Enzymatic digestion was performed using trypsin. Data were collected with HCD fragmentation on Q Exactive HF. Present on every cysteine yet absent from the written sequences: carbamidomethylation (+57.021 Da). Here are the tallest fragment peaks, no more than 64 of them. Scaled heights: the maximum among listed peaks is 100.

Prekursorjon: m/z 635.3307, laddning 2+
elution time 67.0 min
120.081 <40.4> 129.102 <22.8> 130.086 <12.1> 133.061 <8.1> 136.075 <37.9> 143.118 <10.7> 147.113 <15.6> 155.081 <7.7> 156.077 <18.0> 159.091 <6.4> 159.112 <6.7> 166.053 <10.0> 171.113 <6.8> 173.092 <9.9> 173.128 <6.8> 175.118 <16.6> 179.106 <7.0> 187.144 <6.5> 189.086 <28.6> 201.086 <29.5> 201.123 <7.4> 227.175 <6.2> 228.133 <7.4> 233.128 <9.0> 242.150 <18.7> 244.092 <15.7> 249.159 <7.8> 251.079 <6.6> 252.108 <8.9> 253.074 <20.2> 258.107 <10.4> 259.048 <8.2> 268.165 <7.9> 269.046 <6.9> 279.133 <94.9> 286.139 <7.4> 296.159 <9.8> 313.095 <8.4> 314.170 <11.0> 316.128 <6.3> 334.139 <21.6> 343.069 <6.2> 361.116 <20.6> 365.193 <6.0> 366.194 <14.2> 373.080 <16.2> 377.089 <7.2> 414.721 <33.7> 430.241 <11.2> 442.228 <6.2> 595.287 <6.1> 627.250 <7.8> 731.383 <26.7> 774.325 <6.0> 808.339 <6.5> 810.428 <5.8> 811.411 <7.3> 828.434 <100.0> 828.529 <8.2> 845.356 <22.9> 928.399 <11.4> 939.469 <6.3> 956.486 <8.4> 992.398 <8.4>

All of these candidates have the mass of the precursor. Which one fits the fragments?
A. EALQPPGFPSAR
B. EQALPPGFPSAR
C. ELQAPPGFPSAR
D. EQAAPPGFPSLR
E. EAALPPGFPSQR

The answer is A. Matched fragment ions of the b and y series: 10 for A, 8 for B, 7 for C, 2 for D and 2 for E.

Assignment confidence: secure
Annotated peaks: y(1)+ (175.118), y(4)+ (430.241), y(7)+ (731.383), y(7)++ (366.194), y(8)+ (828.434), y(8)++ (414.721), y(9)+ (956.486), b(2)+ (201.086), b(3)+ (314.170), b(4)+ (442.228), y(8)-H2O+ (810.428), y(8)-NH3+ (811.411), y(9)-NH3+ (939.469), b(3)-H2O+ (296.159), a(2)+ (173.092), imm F (120.081)